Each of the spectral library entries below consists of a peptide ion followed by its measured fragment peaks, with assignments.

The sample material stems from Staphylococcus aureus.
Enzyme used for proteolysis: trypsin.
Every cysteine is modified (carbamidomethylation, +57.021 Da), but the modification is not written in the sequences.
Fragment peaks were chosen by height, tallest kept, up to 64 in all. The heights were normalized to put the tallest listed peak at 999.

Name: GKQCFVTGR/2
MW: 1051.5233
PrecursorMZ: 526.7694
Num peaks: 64
84.045 33 Q-NH3 immonium
84.081 166 K-NH3 immonium
86.097 45
101.072 102 Q immonium
112.088 23 R-NH3 immonium
120.081 35 F immonium
129.066 17
129.103 999
136.062 37
139.087 24
141.102 68
146.093 24
151.087 16
152.057 28
158.093 24 y1-NH3
168.113 60 b2-H2O
169.098 97 b2-NH3
175.119 64 y1
186.124 546 b2
195.113 42
199.182 28
203.150 24
205.098 32
222.124 83
227.177 18
232.140 94 y2
240.133 15
256.130 27
262.118 19
272.070 61
279.145 28
289.097 41 QC internal
296.171 105 b3-H2O
297.155 34 b3-NH3
314.182 197 b3
315.181 14 y3-H2O
316.162 23 y3-NH3
317.658 21
333.188 267 y3
407.176 18 CFV internal
415.230 14 y4-NH3
419.138 64
425.206 237 y7-H2O 2+
432.257 209 y4
434.212 45 y7 2+
436.168 22 QCF internal
474.213 43 b4
474.726 23
489.747 31 y8-NH3 2+
490.212 18
495.250 18
498.258 123 y8 2+
509.251 32
517.766 16 parent-H2O 2+
518.261 90 parent-NH3 2+
579.326 311 y5
621.282 18 b5
648.340 19
720.345 16 b6
722.335 27 y6-NH3
739.357 585 y6
849.398 30 y7-H2O
850.390 154 y7-NH3
867.416 495 y7
Conf.: secure, 99%

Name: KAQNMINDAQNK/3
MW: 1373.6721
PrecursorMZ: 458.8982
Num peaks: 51
101.072 117 Q immonium
102.843 96
104.053 449 M immonium
110.072 156
120.081 906
129.102 895 y1-H2O
130.087 284 y1-NH3
134.045 107
136.062 428
136.076 447
143.604 107
147.113 351 y1
175.072 101
175.120 262
178.053 116
181.097 122
200.139 115 b2
204.463 105
209.637 100
223.156 126
230.078 147
232.006 130
239.093 125
250.019 549
260.198 118
281.114 365
290.094 95
355.160 139
357.219 119
372.190 155 y3-NH3
380.063 115
387.970 115
401.738 212
425.213 378 b4-NH3
426.207 112
442.241 401 b4
450.258 196
497.282 144
538.237 158
556.255 394 b5-NH3
573.283 999 b5
575.279 266 y5
624.317 287
637.304 328
658.270 122
672.298 147 y6-NH3
689.322 919 y6
736.347 129
803.275 115
1055.262 123
1261.274 107
Conf.: secure, 99%